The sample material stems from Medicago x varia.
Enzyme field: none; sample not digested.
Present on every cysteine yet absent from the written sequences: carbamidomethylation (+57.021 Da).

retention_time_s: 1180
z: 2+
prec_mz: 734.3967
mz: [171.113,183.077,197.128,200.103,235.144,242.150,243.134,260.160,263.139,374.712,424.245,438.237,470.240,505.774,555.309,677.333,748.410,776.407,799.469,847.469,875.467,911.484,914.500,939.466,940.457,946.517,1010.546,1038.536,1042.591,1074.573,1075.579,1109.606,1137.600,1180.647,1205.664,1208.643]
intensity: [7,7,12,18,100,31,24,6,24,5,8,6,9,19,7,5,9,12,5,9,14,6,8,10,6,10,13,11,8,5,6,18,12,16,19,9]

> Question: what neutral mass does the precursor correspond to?
With 1.00728 as the proton mass, (m/z − 1.00728) × 2 = 1466.779 Da.

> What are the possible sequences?
YVYKDRNVVAQL 0.90

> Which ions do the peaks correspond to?
235.144  a2
242.150  y2-H2O
263.139  b2
243.134  y2-NH3
1205.664  y10
200.103  internal AQ
1109.606  a9
1180.647  a10
1010.546  a8
1137.600  b9
1038.536  b8
939.466  b7
470.240  b7++
1208.643  b10
914.500  y8
1042.591  y9
171.113  internal VA
260.160  y2

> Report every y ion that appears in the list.
y2, y8, y9 and y10.